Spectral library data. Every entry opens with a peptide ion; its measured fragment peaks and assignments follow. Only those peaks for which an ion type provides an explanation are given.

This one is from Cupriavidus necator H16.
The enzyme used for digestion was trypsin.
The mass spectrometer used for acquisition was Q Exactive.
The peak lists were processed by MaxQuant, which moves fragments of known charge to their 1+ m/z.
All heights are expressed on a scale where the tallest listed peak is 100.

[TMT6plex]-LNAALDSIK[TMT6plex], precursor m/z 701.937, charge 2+
230.171 93 whole tag
315.261 14 a1
343.256 18 b1
376.277 43 y1
457.299 11 b2
528.336 11 b3
576.393 28 y3
599.373 13 b4
691.420 8 y4
712.456 7 b5
827.484 21 b6
914.516 7 b7
1060.621 8 y8
1402.873 100 precursor
Certainty: high, 99%

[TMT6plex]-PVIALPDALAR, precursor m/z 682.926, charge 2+
112.088 12 imm(R-NH3)
158.094 14 y1-NH3
175.120 73 y1
230.172 86 whole tag
284.126 11 internal PDA
398.299 14 a2
426.294 23 b2
430.280 55 y4
539.378 19 b3
610.416 27 b4
723.499 25 b5
826.480 12 y8
935.578 12 b7
939.567 10 y9
1364.855 100 precursor
Certainty: high, 99%